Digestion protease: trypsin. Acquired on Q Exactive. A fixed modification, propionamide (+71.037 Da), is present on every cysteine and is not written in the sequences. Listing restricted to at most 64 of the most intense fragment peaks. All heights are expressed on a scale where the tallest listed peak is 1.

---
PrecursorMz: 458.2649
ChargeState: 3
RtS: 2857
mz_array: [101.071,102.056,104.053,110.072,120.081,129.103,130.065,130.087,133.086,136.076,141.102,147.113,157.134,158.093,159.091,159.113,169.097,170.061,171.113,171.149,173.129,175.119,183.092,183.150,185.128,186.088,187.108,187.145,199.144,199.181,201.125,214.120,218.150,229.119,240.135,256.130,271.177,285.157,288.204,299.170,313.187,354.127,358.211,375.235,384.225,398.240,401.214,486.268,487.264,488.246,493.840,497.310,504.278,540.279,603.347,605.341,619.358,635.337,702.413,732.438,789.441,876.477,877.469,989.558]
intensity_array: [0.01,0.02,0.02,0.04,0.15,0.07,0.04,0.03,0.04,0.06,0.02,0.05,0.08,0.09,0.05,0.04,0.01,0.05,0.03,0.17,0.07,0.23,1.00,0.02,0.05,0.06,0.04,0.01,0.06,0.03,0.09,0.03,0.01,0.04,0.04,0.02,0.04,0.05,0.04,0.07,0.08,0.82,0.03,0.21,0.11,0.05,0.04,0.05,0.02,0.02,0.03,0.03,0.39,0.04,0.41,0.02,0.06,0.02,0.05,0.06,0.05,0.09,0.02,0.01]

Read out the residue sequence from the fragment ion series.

Converting the precursor at m/z 458.2649 (3+) to neutral mass gives 1371.773 Da.

y series read C-terminus first; origin at water plus a proton (19.018):
y1 175.119: +156.101 = R
y2 288.204: +113.085 = L/I
y3 375.235: +87.031 = S
y4 504.278: +129.043 = E
y5 603.347: +99.069 = V
y6 702.413: +99.066 = V
y7 789.441: +87.028 = S
y8 876.477: +87.036 = S
y9 989.558: +113.081 = L/I
MH+ exceeds the last y ion by 383.22, corresponding to a gap of unknown composition

b ladder, read from the N-terminal end, beginning with a proton (1.007):
b2 199.144: +198.137 = possibly V + V
b3 313.187: +114.043 = N
b4 384.225: +71.038 = A
b5 497.310: +113.085 = L/I

Together the steps give [gap 198.137]NALSSVVESLR, with each open stretch written as its mass. Leu and Ile weigh the same, so both are written L.

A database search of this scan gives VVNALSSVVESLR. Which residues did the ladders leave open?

- VV: calculated 198.137, observed 198.137
Its calculated mass is 1371.772 Da, and the precursor gives 1371.773.

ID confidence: 0.99
Peak annotations: 102.056 -> imm(E), 158.093 -> y1-NH3, 171.149 -> a2, 175.119 -> y1, 199.144 -> b2, 271.177 -> y2-NH3, 285.157 -> int VNA, 288.204 -> y2, 299.170 -> int NAL, 313.187 -> b3, 358.211 -> y3-NH3, 375.235 -> y3, 384.225 -> b4, 398.240 -> int VNAL, 486.268 -> y4-H2O, 497.310 -> b5, 504.278 -> y4, 603.347 -> y5, 702.413 -> y6, 789.441 -> y7, 876.477 -> y8, 989.558 -> y9